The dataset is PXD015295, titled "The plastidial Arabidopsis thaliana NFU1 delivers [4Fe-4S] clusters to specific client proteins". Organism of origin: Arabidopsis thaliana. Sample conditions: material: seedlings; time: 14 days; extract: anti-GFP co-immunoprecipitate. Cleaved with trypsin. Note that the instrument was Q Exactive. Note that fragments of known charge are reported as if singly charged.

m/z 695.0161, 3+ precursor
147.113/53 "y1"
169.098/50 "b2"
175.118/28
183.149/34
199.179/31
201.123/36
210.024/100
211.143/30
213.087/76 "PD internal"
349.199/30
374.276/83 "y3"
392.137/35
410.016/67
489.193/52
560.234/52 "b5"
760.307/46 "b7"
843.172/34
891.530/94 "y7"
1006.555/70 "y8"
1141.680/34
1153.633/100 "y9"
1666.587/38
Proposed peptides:
1. APDFEAEAVFDQEFIKVK	good, 90%
Elemental formula: C97H143N21O30; Neutral mass: 2082.026 Da; Stretches of unproven order: A1-P2, D3-E5, A6-E7, A8-V9, Q12-I15, K16-V17